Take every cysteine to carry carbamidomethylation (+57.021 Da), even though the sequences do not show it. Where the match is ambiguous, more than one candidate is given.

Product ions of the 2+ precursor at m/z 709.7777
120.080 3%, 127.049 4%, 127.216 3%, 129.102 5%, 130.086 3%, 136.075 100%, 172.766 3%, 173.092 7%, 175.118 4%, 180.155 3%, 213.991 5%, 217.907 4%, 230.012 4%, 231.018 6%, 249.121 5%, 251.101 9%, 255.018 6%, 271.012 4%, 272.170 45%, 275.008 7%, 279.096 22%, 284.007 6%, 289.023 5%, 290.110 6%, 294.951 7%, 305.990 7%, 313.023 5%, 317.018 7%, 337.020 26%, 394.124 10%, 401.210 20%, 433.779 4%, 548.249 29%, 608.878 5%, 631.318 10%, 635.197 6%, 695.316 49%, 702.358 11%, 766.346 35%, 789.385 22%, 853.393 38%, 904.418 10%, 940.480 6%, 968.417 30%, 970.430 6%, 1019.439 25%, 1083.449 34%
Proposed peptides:
#1 GDYDDSAFM[Oxidation]EPR | 0.99
Modified residues: oxidation on M9; Calculated monoisotopic mass: 1417.5456 Da; Cleavages seen: 9 of 11; Observed mass: 1417.541 Da; Residues whose order the peaks leave open: G1-Y3
Assigned peaks: imm. F at 120.080, imm. Y at 136.075, y1 at 175.118, internal DY-CO at 251.101, y2 at 272.170, internal DY at 279.096, internal DYD at 394.124, y3 at 401.210, y4 at 548.249, y5-CH4SO at 631.318, b6-H2O at 635.197, y5 at 695.316, y6-CH4SO at 702.358, y6 at 766.346, y7-CH4SO at 789.385, y7 at 853.393, y8-CH4SO at 904.418, y8 at 968.417, y9-CH4SO at 1019.439, y9 at 1083.449

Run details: Material from Homo sapiens was analysed. Fragmentation was done with HCD.